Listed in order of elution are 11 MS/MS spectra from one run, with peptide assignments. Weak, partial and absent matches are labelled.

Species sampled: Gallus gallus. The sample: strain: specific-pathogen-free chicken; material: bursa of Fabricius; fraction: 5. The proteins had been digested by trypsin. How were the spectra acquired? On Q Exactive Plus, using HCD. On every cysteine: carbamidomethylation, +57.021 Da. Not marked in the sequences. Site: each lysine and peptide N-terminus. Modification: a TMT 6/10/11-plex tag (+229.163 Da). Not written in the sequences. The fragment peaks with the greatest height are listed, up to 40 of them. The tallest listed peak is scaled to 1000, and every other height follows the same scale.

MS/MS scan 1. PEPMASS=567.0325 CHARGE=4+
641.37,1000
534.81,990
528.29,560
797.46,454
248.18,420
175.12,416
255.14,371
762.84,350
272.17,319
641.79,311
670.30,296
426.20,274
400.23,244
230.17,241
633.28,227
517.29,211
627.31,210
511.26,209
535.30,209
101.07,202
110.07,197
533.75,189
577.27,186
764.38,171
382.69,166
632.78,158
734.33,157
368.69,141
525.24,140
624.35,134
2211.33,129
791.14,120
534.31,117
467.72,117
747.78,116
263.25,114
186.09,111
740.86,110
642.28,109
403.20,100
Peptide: HMEHSTNSEGQGVLQQPR with an M+1 precursor
Match confidence: very high, 99%
Alternatives: none in contention
Chemical formula: C90[13C]4H151N30[15N]O32S | From protein: Solute carrier family 15 member 4 (SLC15A4, A0A8V0ZFZ8) | Residues: 282-299 | Order not fixed by the main ion series: H1-E3, T6-N7
Identified fragments: y1 at 175.12, y2 at 272.17, y3 at 400.23, y4 at 528.29, y5 at 641.37, y7 at 797.46, b3 at 627.31, b4 at 764.38, b4++ at 382.69, b5++ at 426.20, b7++ at 533.75, b8++ at 577.27, b9++ at 641.79, b10++ at 670.30, b11++ at 734.33, b12++ at 762.84, y2-NH3 at 255.14, y4-NH3 at 511.26, b6-H2O++ at 467.72, b9-H2O++ at 632.78, internal GQ at 186.09, imm(Q) at 101.07, imm(H) at 110.07, intact tag at 230.17, b9-H2O++ isotope at 633.28

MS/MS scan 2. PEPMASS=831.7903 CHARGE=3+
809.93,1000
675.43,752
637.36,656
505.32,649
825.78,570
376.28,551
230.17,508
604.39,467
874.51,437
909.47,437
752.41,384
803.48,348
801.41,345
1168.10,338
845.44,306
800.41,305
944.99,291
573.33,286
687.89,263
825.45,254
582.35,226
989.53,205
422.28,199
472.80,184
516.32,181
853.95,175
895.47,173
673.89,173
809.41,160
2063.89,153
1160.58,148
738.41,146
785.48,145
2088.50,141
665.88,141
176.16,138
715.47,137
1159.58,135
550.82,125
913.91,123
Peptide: KQQTSNQTEN(+0.98)AQAVEK with an M+1 precursor
Match confidence: high, 90%
Alternatives: none in contention
Chemical formula: C96[13C]12H181N26[15N]3O37 | From protein: DBIRD complex subunit ZNF326 (ZNF326, Q5ZJ02) | Residues: 417-432 | Order not fixed by the main ion series: K1-Q2
Identified fragments: y1 at 376.28, y2 at 505.32, y3 at 604.39, y4 at 675.43, y5 at 803.48, y6 at 874.51, y7 at 989.53, b2 at 715.47, b3++ at 422.28, b4++ at 472.80, b5++ at 516.32, b6++ at 573.33, b7++ at 637.36, b8++ at 687.89, b9++ at 752.41, b10++ at 809.93, b11++ at 845.44, b12++ at 909.47, b13++ at 944.99, y5-H2O at 785.48, b10-NH3++ at 801.41, parent-H2O+++ at 825.45, parent-NH3+++ at 825.78, intact tag at 230.17

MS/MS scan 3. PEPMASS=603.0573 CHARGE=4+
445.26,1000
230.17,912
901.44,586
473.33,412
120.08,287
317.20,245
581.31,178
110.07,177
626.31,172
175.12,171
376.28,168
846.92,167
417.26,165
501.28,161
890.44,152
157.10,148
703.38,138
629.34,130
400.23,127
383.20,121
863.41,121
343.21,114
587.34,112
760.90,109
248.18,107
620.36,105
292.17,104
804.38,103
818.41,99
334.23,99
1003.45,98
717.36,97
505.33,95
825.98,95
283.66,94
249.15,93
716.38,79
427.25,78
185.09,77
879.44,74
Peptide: SQPSSGDDFKPSSETPQR with an M+1 precursor
Match confidence: very high, 99%
Alternatives: none in contention
Chemical formula: C96[13C]8H164N26[15N]2O37 | Order not fixed by the main ion series: P3-S4, F9-K10, S13-E14, P16-Q17
Identified fragments: y1 at 175.12, y3 at 400.23, y4 at 501.28, y6 at 717.36, y7 at 804.38, y8 at 901.44, y10++ at 703.38, y11++ at 760.90, y12++ at 818.41, y13++ at 846.92, y14++ at 890.44, b1 at 317.20, b2 at 445.26, b4 at 629.34, b8 at 1003.45, y3-NH3 at 383.20, b2-H2O at 427.25, a2 at 417.26, internal PS-CO at 157.10, internal PS at 185.09, internal FK at 505.33, internal DFK at 620.36, imm(F) at 120.08, intact tag at 230.17

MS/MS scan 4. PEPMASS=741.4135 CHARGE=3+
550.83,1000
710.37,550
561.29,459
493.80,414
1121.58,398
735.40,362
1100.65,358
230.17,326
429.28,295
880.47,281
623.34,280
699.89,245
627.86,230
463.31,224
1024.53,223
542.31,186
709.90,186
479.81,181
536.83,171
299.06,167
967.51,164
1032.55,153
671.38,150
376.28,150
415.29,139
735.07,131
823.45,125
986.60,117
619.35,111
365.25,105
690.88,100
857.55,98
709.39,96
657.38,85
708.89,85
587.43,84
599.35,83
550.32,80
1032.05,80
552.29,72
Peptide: KAAQENPGSGLSCSK with an M+1 precursor
Match confidence: very high, 99%
Alternatives: none in contention
Chemical formula: C85[13C]12H164N23[15N]3O30S | Order not fixed by the main ion series: none
Identified fragments: y1 at 376.28, y2 at 463.31, y3 at 623.34, y4 at 710.37, y5 at 823.45, y6 at 880.47, y7 at 967.51, y8 at 1024.53, y9 at 1121.58, y9++ at 561.29, b1 at 587.43, b3++ at 365.25, b4 at 857.55, b4++ at 429.28, b5 at 986.60, b5++ at 493.80, b6 at 1100.65, b6++ at 550.83, b7++ at 599.35, b8++ at 627.86, b9++ at 671.38, b10++ at 699.89, y9-H2O++ at 552.29, b6-NH3++ at 542.31, b8-NH3++ at 619.35, b10-H2O++ at 690.88, parent-H2O+++ at 735.07, parent-NH3+++ at 735.40, intact tag at 230.17

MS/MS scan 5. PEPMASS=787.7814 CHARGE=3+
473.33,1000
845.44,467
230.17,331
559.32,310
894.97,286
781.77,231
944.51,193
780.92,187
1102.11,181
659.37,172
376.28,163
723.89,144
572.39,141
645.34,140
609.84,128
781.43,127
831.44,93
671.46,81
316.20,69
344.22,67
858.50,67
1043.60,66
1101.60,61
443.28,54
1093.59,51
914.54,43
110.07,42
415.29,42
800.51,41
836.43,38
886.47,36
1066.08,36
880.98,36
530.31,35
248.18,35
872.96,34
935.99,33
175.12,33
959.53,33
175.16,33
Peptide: NVSDKDTVQ(+0.98)NEVVPK with an M+1 precursor
Match confidence: moderate, 80%
Alternatives: NVSDKDTVQN(+0.98)EVVPK with an M+1 precursor - very low, 5%
Identified fragments (best match): y1 at 376.28, y2 at 473.33, y3 at 572.39, y4 at 671.46, y5 at 800.51, y6 at 914.54, y7 at 1043.60, y11++ at 858.50, y13++ at 959.53, b1 at 344.22, b2 at 443.28, b3 at 530.31, b4 at 645.34, b6++ at 559.32, b7++ at 609.84, b8++ at 659.37, b9++ at 723.89, b10++ at 780.92, b11++ at 845.44, b12++ at 894.97, b13++ at 944.51, b11-H2O++ at 836.43, b12-NH3++ at 886.47, b13-NH3++ at 935.99, a2 at 415.29, parent-NH3+++ at 781.77, intact tag at 230.17

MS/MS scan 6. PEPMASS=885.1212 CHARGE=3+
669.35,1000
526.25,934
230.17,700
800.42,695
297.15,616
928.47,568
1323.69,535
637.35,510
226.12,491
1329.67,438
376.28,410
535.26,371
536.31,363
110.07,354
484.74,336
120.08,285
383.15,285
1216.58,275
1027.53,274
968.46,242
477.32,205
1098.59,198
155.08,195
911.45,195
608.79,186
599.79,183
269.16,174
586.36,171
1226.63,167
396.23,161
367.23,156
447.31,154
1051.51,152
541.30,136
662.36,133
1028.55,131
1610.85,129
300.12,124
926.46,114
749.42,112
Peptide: HSSQPSDTFLPGAAVQYTCK with an M+1 precursor
Match confidence: very high, 99%
Alternatives: none in contention
Chemical formula: C111[13C]8H184N28[15N]2O36S | From protein: Complement C3b/C4b receptor 1 (Knops blood group) (CR1, A0A8V1A7L6) | Residues: 1101-1120 | Order not fixed by the main ion series: P5-D7, G12-A13
Identified fragments: y1 at 376.28, y2 at 536.31, y3 at 637.35, y4 at 800.42, y5 at 928.47, y6 at 1027.53, y7 at 1098.59, y9 at 1226.63, y10 at 1323.69, y10++ at 662.36, b1 at 367.23, b3 at 541.30, b4 at 669.35, b7 at 968.46, b7++ at 484.74, b8++ at 535.26, b9 at 1216.58, b9++ at 608.79, b10 at 1329.67, y5-NH3 at 911.45, b8-H2O at 1051.51, b8-H2O++ at 526.25, b9-H2O++ at 599.79, internal PG at 155.08, internal QP at 226.12, internal PGAA at 297.15, internal PSD at 300.12, internal PGAAV at 396.23, imm(H) at 110.07, imm(F) at 120.08, intact tag at 230.17

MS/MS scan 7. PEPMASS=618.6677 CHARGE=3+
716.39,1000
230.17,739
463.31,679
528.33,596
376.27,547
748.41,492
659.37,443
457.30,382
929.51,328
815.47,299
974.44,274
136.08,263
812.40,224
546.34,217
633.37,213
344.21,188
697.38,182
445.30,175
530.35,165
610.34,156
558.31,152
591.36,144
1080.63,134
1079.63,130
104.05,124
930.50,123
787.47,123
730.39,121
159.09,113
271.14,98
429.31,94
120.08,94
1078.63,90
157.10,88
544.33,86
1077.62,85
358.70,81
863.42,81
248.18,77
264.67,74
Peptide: NIAMGVNLN(+0.98)SM(+15.99)SK
Match confidence: high, 85%
Alternatives: none in contention
Chemical formula: C72[13C]8H138N18[15N]2O25S2 | From protein: Proliferating cell nuclear antigen (PCNA, Q9DEA3) | Residues: 65-77 | Order not fixed by the main ion series: none
Identified fragments: y1 at 376.27, y2 at 463.31, y3 at 610.34, y4 at 697.38, y5 at 812.40, b1 at 344.21, b2 at 457.30, b3 at 528.33, b4 at 659.37, b5 at 716.39, b6 at 815.47, b7 at 929.51, y2-H2O at 445.30, y3-CH4SO at 546.34, y4-CH4SO at 633.37, y5-CH4SO at 748.41, a2 at 429.31, a6 at 787.47, internal GV at 157.10, internal GVN at 271.14, imm(M) at 104.05, intact tag at 230.17

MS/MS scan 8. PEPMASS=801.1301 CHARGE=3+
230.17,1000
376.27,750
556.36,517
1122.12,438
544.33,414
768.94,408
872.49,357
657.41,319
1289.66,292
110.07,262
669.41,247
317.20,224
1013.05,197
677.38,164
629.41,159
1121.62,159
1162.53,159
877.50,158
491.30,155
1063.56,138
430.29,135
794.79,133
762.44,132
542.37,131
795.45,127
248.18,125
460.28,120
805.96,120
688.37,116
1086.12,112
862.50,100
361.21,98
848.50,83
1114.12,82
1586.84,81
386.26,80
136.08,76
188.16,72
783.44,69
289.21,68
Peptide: SINLPKPEGESLWDK with an M+1 precursor
Match confidence: very high, 99%
Alternatives: none in contention
Chemical formula: C101[13C]12H181N22[15N]3O31 | Order not fixed by the main ion series: P5-K6, P7-E8, G9-E10
Identified fragments: y1 at 376.27, y2 at 491.30, y3 at 677.38, y5 at 877.50, y7 at 1063.56, y9 at 1289.66, y11++ at 872.49, b1 at 317.20, b2 at 430.29, b3 at 544.33, b4 at 657.41, b6++ at 556.36, b8++ at 669.41, b10++ at 762.44, b11++ at 805.96, b12++ at 862.50, b14++ at 1013.05, a1 at 289.21, a4 at 629.41, parent-H2O+++ at 794.79, intact tag at 230.17

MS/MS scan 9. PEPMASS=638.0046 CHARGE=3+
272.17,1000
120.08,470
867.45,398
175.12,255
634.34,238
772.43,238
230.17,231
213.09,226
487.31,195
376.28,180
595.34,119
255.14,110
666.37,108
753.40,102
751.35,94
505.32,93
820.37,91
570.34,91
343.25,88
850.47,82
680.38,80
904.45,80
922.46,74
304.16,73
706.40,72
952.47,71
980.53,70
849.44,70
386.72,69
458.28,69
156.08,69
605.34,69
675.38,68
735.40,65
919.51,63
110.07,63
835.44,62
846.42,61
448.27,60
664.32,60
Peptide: LSGM(+15.99)PDLSLSFMNPR with an M+2 precursor
Match confidence: high, 90%
Alternatives: none in contention
Chemical formula: C80[13C]4H137N20[15N]O25S2 | From protein: AP-3 complex subunit mu-1 (AP3M1, Q5ZMP7) | Residues: 212-226 | Order not fixed by the main ion series: S2-G3, P5-D6, L7-L9, F11-N13
Identified fragments: y1 at 175.12, y2 at 272.17, y5 at 664.32, y6 at 751.35, b1 at 343.25, b3 at 487.31, b4 at 634.34, b6 at 846.42, y2-NH3 at 255.14, b4-CH4SO at 570.34, internal PD at 213.09, imm(F) at 120.08, intact tag at 230.17

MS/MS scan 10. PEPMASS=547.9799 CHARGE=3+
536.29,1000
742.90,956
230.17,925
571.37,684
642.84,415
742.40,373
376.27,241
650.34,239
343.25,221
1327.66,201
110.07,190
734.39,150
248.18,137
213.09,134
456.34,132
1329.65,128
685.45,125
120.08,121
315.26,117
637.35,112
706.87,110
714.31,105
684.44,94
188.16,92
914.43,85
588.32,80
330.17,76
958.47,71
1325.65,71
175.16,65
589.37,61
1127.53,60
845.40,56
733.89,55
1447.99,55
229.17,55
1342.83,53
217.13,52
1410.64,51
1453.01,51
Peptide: ILDILGETCK + a sodium ion in place of a proton (+21.982 Da) (site open)
Match confidence: high, 90%
Alternatives: none in contention
Identified fragments: y1 at 376.27, y3 at 637.35, y5 at 845.40, y7++ at 536.29, y9++ at 650.34, b1 at 343.25, b2 at 456.34, b3 at 571.37, b4 at 684.44, a1 at 315.26, intact tag at 230.17

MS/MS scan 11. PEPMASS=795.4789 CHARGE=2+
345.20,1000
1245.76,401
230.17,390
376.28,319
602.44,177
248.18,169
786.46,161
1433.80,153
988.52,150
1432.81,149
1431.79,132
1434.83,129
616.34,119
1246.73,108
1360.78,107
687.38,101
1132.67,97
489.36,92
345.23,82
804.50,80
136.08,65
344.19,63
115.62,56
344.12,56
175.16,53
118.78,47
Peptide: N(+0.98)LASAVSDLLK
Match confidence: very high, 99%
Alternatives: none in contention
Chemical formula: C65[13C]8H126N14[15N]2O22 | From protein: Talin-1 (TLN1, P54939) | Residues: 614-624 | Order not fixed by the main ion series: A3-S4, S7-D8
Identified fragments: y1 at 376.28, y2 at 489.36, y3 at 602.44, y5 at 804.50, y9 at 1132.67, y10 at 1245.76, b1 at 345.20, b4 at 616.34, b5 at 687.38, b6 at 786.46, b8 at 988.52, intact tag at 230.17